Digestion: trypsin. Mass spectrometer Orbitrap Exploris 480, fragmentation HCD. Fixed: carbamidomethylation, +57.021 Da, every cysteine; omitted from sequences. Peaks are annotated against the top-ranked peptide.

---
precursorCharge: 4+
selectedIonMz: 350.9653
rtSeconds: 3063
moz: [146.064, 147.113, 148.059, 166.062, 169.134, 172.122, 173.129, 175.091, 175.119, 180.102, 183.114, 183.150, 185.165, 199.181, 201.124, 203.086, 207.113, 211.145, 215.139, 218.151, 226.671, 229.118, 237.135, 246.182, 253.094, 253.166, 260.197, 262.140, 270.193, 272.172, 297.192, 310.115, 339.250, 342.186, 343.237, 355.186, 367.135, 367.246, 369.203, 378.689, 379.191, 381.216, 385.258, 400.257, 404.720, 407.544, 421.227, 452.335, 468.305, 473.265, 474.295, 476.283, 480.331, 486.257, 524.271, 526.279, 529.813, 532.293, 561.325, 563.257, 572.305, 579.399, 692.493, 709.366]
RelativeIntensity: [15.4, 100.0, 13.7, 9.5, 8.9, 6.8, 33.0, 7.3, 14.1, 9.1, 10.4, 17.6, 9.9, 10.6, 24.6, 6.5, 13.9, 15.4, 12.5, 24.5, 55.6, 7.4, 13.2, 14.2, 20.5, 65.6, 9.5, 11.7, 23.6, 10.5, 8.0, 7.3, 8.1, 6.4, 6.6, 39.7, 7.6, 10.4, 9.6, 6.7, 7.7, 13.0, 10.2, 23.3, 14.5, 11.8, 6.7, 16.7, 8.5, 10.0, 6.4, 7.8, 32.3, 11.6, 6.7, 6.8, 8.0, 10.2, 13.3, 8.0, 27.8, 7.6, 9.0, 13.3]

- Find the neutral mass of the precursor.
  1399.832 Da, which is the difference m/z − 1.00728 multiplied by 4.

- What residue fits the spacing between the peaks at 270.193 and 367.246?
  The residue mass of proline (P) is 97.053, which matches the gap of 97.053.

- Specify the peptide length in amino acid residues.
  13 residues in total.

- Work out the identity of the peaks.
  147.113	y(1)
253.166	b(2)-NH3
355.186	y(7)^2
480.331	b(4)
572.305	y(6)
270.193	b(2)
400.257	y(4)
183.150	int(PL-CO)
452.335	a(4)
211.145	int(PL)
404.720	y(8)^2
246.182	y(2)
175.119	b(3)-H2O^2
709.366	y(7)
237.135	int(VH)
367.246	b(3)
339.250	a(3)
529.813	b(10)^2
367.135	int(HGN(deam)G)
310.115	int(HGN(deam))
172.122	y(3)^2
343.237	y(3)

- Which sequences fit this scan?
  1. LRPLIVHGN(deam)GPVK [95%]

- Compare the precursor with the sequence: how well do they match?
  The calculated m/z equals 350.9648; accordingly, the error equals +1.5 ppm.

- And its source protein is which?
  procollagen-lysine 5-dioxygenase (A0A8R2GBG6), residues 266 to 278; the same sequence is also encoded elsewhere (other genes: 1).